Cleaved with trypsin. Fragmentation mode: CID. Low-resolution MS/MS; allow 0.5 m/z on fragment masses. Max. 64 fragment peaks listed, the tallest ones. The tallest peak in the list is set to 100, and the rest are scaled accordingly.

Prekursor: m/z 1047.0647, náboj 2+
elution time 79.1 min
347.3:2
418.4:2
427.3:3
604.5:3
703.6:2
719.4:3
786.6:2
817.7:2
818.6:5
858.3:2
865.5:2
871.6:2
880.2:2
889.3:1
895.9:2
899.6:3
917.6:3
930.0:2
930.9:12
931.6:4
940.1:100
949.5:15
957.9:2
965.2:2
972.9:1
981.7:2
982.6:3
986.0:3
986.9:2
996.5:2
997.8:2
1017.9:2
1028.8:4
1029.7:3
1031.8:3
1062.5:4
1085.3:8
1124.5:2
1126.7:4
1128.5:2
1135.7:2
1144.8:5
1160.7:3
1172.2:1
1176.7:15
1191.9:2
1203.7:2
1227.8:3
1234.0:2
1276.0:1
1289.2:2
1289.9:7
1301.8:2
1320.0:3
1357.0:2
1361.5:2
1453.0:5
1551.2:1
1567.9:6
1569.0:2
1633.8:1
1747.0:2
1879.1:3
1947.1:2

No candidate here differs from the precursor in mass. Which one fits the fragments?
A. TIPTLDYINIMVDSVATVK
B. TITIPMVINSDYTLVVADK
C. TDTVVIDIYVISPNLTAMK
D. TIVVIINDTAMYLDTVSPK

Candidate A.

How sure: 99%
Ions assigned: y4 at 418.4; y6 at 604.5; y7 at 719.4; b7-H2O at 786.6; y8 at 818.6; b8-H2O at 899.6; b8 at 917.6; y17-H2O^2 at 930.9; y9-H2O at 931.6; y17^2 at 940.1; y9 at 949.5; y10 at 1062.5; b10-H2O at 1126.7; b10 at 1144.8; y11 at 1176.7; y12 at 1289.9; y13 at 1453.0; y14 at 1567.9; y14+i at 1569.0; b16 at 1747.0; y17 at 1879.1